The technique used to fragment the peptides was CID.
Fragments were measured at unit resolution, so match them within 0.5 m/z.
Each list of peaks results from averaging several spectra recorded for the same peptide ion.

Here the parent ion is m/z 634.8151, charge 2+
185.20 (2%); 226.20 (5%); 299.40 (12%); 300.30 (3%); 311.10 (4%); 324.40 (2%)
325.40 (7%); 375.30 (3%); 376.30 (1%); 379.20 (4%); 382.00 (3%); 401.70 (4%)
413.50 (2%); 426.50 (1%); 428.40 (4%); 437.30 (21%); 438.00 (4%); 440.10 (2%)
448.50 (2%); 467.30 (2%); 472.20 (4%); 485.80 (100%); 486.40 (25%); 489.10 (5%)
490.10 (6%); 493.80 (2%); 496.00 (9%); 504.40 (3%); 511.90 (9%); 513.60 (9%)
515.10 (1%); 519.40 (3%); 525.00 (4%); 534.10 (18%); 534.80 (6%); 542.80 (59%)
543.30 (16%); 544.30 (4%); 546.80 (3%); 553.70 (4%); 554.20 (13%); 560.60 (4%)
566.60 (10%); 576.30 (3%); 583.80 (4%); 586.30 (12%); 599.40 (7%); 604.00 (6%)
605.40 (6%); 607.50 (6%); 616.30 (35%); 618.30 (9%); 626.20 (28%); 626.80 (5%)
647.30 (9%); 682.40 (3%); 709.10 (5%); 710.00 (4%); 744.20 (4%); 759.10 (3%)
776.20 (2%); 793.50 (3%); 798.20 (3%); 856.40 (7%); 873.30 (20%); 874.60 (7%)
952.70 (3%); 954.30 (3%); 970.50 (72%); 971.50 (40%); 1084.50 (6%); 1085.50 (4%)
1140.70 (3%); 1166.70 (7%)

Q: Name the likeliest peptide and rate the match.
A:
  LANPPESANGGNK 0.99

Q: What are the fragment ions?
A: y4 (375.30), y5 (489.10), y7 (647.30), y9 (873.30), y9++ (437.30), y10 (970.50), y10++ (485.80), y11 (1084.50), y11++ (542.80), b2 (185.20), b3 (299.40), y5-NH3 (472.20), y9-NH3 (856.40), b4-NH3 (379.20), b6-NH3 (605.40), y10 isotope (971.50), y11 isotope (1085.50)

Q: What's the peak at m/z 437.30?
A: That's y9++ at m/z 437.30, in other words the last 9 residues (PESANGGNK), charge 2+.

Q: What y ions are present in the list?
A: y4, y5, y7, y9, y10 and y11.

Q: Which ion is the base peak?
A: m/z 485.80 is labelled y10++, which refers to the last 10 residues (PPESANGGNK), charge 2+.

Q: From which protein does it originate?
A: SAGA complex subunit Sus1 (sus1, Q7LL15), residues 95 to 107.